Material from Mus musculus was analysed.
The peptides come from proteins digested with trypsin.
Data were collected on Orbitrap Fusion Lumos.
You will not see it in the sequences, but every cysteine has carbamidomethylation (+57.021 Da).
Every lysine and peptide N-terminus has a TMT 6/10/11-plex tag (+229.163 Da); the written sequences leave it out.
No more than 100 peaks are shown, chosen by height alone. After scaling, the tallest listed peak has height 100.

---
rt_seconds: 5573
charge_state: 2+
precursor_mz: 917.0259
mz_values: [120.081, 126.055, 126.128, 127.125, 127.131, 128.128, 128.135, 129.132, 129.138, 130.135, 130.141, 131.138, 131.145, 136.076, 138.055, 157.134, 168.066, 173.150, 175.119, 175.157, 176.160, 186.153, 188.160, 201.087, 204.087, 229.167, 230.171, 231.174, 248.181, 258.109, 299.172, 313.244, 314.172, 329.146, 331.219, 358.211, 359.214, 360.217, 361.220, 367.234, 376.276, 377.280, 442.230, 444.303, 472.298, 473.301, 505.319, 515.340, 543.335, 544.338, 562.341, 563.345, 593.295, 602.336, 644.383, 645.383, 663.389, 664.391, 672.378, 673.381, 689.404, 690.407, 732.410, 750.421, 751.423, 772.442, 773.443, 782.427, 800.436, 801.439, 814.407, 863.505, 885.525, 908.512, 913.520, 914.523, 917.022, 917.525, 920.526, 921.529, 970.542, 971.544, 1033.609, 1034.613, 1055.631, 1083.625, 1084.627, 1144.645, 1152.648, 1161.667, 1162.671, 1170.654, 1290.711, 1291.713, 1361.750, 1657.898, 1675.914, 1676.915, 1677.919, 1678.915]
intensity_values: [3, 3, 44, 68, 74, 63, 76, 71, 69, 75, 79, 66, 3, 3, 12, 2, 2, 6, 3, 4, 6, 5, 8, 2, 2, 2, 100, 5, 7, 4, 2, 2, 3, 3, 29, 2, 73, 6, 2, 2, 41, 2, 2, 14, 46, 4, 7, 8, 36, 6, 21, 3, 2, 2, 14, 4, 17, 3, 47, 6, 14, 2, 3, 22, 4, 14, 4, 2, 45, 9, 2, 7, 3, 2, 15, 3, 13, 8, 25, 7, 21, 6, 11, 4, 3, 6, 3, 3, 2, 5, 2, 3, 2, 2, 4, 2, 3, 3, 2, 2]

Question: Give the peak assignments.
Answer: y1 (376.28); y2 (505.32); y3 (562.34); y4 (663.39); y5 (750.42); y6 (863.51); y7 (920.53); y8 (1033.61); y9 (1161.67); y10 (1290.71); y11 (1361.75); b1 (359.21); b2 (472.30); b3 (543.34); b4 (672.38); b5 (800.44); b6 (913.52); b7 (970.54); b8 (1083.63); b9 (1170.65); y4-H2O (645.38); y5-H2O (732.41); y9-NH3 (1144.65); b5-H2O (782.43); b9-H2O (1152.65); a1 (331.22); a2 (444.30); a3 (515.34); a4 (644.38); a5 (772.44); a6 (885.53); a8 (1055.63); p-NH3^2+ (908.51); p^2+ (917.02); internal AE (201.09); internal EQ (258.11); internal QLG (299.17); internal LAE (314.17); internal AEQ (329.15); internal LAEQ (442.23); tag ion (230.17); reporter (126.13); reporter (127.13); reporter (127.13); reporter (128.13); reporter (128.14); reporter (129.13); reporter (129.14); reporter (130.14); reporter (130.14); reporter (131.14); reporter (131.15); tag ion isotope (231.17); b1 isotope (360.22); b1 2nd isotope (361.22); y1 isotope (377.28); b2 isotope (473.30); b3 isotope (544.34); y3 isotope (563.35); y4 isotope (664.39); b4 isotope (673.38); y5 isotope (751.42); a5 isotope (773.44); b5 isotope (801.44); b6 isotope (914.52); p^2+ isotope (917.53); y7 isotope (921.53); b7 isotope (971.54); y8 isotope (1034.61); b8 isotope (1084.63); y9 isotope (1162.67); y10 isotope (1291.71)

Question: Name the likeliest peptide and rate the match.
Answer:
1) ELAEQLGLSTGEK [confident]